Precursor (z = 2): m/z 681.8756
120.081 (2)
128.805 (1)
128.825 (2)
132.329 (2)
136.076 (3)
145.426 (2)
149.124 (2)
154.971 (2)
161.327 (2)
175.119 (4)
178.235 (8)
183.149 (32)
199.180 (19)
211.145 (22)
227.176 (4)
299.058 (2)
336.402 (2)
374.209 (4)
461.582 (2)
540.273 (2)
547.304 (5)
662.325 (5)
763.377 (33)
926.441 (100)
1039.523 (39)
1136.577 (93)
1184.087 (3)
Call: LLPLYTN(+0.98)C(+57.02)VLR (confidence 99%)
Mods: deamidation on N7 and carbamidomethylation on C8 | Molecular formula: C62H103N15O17S | Share of listed intensity explained: 91% | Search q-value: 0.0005 | From protein: Protein transport protein Sec24C isoform X1 (LOC113498362, A0A7E5W0N1) | Protein positions: 1144-1154 | Organism: Trichoplusia ni
Explained peaks: 136.076 imm. Y | 175.119 y1 | 183.149 int(LP-CO) | 199.180 a2 | 211.145 int(LP) | 227.176 b2 | 374.209 int(PLY) | 547.304 y4 | 662.325 y5 | 763.377 y6 | 926.441 y7 | 1039.523 y8 | 1136.577 y9

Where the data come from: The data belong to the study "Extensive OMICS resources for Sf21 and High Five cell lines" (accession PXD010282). The study covers Spodoptera frugiperda and Trichoplusia ni. Sample conditions: strain: High Five; material: cells; extract: tryptic peptides, high pH reversed-phase prefractionated; method: MaxQuant Andromeda peak list, HCD FTMS. Digestion enzyme: trypsin. These are deconvoluted peaks, so an ion of higher charge, the precursor included, can appear at its 1+ m/z.